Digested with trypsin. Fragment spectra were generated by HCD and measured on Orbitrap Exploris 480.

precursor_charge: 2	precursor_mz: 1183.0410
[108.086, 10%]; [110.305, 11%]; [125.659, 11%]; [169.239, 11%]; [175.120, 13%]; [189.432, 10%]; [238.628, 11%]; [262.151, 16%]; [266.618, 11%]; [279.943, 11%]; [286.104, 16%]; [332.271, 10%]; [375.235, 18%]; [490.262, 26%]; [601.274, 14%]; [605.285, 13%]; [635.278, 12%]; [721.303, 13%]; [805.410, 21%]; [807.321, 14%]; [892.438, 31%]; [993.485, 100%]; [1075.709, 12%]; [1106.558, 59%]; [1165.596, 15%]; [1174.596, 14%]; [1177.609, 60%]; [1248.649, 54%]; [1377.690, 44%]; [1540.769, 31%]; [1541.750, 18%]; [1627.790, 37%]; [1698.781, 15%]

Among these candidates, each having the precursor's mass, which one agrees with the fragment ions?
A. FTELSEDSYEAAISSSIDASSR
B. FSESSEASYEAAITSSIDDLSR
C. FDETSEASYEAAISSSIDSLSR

B

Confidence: 99%
Ion assignments: {"175.12": "y(1)", "262.15": "y(2)", "375.24": "y(3)", "490.26": "y(4)", "605.29": "y(5)", "805.41": "y(7)", "892.44": "y(8)", "993.49": "y(9)", "1106.56": "y(10)", "1177.61": "y(11)", "1248.65": "y(12)", "1377.69": "y(13)", "1540.77": "y(14)", "1627.79": "y(15)", "807.32": "b(8)-H2O"}